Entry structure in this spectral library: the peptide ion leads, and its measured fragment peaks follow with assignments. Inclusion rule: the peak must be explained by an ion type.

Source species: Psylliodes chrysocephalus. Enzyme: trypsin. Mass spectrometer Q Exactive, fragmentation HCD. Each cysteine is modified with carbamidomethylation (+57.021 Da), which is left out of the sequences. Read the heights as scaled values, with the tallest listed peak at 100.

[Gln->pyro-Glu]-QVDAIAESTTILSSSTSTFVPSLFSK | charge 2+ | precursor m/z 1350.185
234.146, 7 y(2)
298.176, 4 int. PSL
314.172, 2 int. IAE
326.134, 2 b(3)
369.177, 4 a(4)
381.211, 12 y(3)
397.170, 17 b(4)
445.246, 3 int. TFVP
482.261, 9 a(5)
494.300, 8 y(4)
510.256, 33 b(5)
581.292, 26 b(6)
660.372, 6 y(6)-H2O
678.382, 100 y(6)
710.336, 21 b(7)
777.451, 16 y(7)
779.361, 4 b(8)-H2O
797.366, 13 b(8)
880.401, 8 b(9)-H2O
924.510, 5 y(8)
981.449, 14 b(10)-H2O
1025.563, 5 y(9)
1094.537, 33 b(11)-H2O
1112.587, 7 y(10)
1213.652, 5 y(11)
1225.637, 6 b(12)
1300.678, 6 y(12)
1312.637, 2 b(13)
1387.722, 7 y(13)
1474.732, 15 y(14)
1587.821, 18 y(15)
1700.917, 6 y(16)
1801.931, 4 y(17)
1990.033, 2 y(19)
Match probability: 0.99

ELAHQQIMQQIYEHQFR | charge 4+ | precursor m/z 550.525
175.119, 25 y(1)
209.103, 19 int. AH
215.139, 32 a(2)
257.124, 17 int. QQ
260.107, 20 int. MQ
294.155, 14 y(4)^2
322.186, 13 y(2)
345.172, 17 b(6)-H2O^2
388.164, 16 int. MQQ
433.217, 20 b(4)-H2O
440.210, 27 y(6)^2
450.245, 31 y(3)
496.750, 19 y(7)^2
552.268, 36 y(8)-NH3^2
561.279, 40 b(5)-H2O
587.307, 45 y(4)
615.804, 44 y(9)-H2O^2
616.300, 80 y(9)-NH3^2
689.337, 100 b(6)-H2O
707.350, 18 b(6)
716.348, 34 y(5)
802.418, 39 b(7)-H2O
879.411, 81 y(6)
992.496, 27 y(7)
1120.562, 15 y(8)
Match probability: 0.99

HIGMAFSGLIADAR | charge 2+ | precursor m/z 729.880
110.072, 49 H immonium
120.081, 16 F immonium
143.118, 26 int. IG-CO
157.133, 4 int. IA-CO
171.113, 18 int. IG
175.119, 13 y(1)
185.128, 10 int. IA
223.155, 100 a(2)
235.108, 5 int. FS
246.156, 58 y(2)
251.150, 68 b(2)
284.196, 15 int. GLI
290.161, 8 b(3)-H2O
308.172, 8 b(3)
439.213, 9 b(4)
510.250, 9 b(5)
657.319, 6 b(6)
715.416, 6 y(7)
802.445, 8 y(8)
949.510, 15 y(9)
1020.548, 17 y(10)
1151.579, 7 y(11)
1208.608, 92 y(12)
1213.602, 11 b(12)
1321.694, 17 y(13)
Match probability: 0.99

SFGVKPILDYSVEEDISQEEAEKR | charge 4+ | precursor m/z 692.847
201.124, 12 int. IS
207.113, 100 a(2)
229.118, 13 int. LD
235.108, 29 b(2)
251.103, 18 int. YS
279.098, 5 int. DY
292.129, 15 b(3)
303.214, 17 y(2)
339.238, 5 int. KPI
356.109, 9 int. EED-H2O
363.201, 9 a(4)
374.119, 10 int. EED
391.197, 12 b(4)
432.257, 5 y(3)
439.256, 10 int. PILD
452.324, 6 int. KPIL
473.186, 5 int. VEED
488.739, 17 y(8)^2
503.295, 11 y(4)
545.283, 11 y(9)^2
602.795, 19 y(10)^2
632.336, 15 y(5)
658.310, 7 y(11)-H2O^2
667.316, 31 y(11)^2
722.832, 23 y(12)-H2O^2
723.323, 13 y(12)-NH3^2
729.430, 21 b(7)
731.837, 67 y(12)^2
761.378, 19 y(6)
781.370, 40 y(13)^2
793.399, 5 y(20)^3
824.887, 54 y(14)^2
842.512, 12 b(8)
845.427, 9 y(22)^3
889.435, 16 y(7)
906.421, 12 y(15)^2
957.541, 53 b(9)
963.935, 13 y(16)^2
976.469, 53 y(8)
1089.555, 12 y(9)
1120.604, 7 b(10)
1125.544, 21 y(19)^2
1189.620, 12 b(11)-H2O
1204.577, 12 y(10)
1207.628, 6 b(11)
1333.624, 10 y(11)
1462.675, 7 y(12)
Match probability: 0.99

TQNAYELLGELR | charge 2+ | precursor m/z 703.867
101.071, 69 Q immonium
136.076, 100 Y immonium
175.119, 18 y(1)
230.114, 41 b(2)
288.202, 10 y(2)
344.155, 11 b(3)
415.193, 9 b(4)
474.268, 17 y(4)
587.348, 10 y(5)
700.423, 13 y(6)
829.483, 18 y(7)
992.541, 30 y(8)
1063.571, 15 y(9)
1177.619, 40 y(10)
Match probability: 0.99